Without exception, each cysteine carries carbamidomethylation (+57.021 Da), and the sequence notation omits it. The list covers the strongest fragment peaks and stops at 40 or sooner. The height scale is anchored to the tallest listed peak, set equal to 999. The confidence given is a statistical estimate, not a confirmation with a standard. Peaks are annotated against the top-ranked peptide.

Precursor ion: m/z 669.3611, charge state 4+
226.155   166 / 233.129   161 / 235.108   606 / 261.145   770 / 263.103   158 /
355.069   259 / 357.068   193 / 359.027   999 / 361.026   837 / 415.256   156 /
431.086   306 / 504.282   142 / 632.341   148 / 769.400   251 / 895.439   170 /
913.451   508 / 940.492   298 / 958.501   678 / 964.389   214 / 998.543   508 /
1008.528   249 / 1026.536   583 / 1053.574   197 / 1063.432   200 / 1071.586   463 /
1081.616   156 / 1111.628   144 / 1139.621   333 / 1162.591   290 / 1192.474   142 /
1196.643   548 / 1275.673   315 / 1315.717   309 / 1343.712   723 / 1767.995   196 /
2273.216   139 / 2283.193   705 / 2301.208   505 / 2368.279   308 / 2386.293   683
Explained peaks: 261.145 (y2) | 1343.712 (b12) | 2283.193 (b21-H2O) | 235.108 (a2) | 1026.536 (b9) | 1196.643 (b11) | 913.451 (b8) | 998.543 (a9) | 2301.208 (b21) | 1139.621 (b10) | 1315.717 (a12) | 769.400 (b6) | 1008.528 (b9-H2O) | 1767.995 (b16) | 895.439 (b8-H2O) | 226.155 (int. PK) | 263.103 (b2) | 632.341 (b5) | 1111.628 (a10) | 504.282 (b4) | 2273.216 (a21)
Rank 1: DFKLQHGSILGFPKAKPYEGSILE
Estimated confidence: firm
Could also be: none
Modifications: none; Molecular formula: C125H192N30O35; Theoretical neutral mass: 2673.4166 Da; Error: -0.5 ppm; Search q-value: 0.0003; Residues the ladder does not order: D1-F2, K3-L4, G7-S8, P13-K16, P17-S21, L23-E24

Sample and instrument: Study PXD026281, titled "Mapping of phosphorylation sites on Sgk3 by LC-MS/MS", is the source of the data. Organism(s): Homo sapiens. The study maps phosphorylation sites on recombinant human Sgk3 kinase purified from two expression hosts, insect Sf9 cells and human HEK 293T cells, to check stimulation loop, turn motif and hydrophobic motif phosphorylation. Each purified protein was digested with GluC and analysed by LC-MS/MS. Experimental condition: strain: HEK 293T cells (expression host); material: purified recombinant Sgk3 protein; extract: GluC digest. Digestion enzyme: Glu-C. Instrument of acquisition: Q Exactive. The peak lists were processed by MaxQuant, which moves fragments of known charge to their 1+ m/z.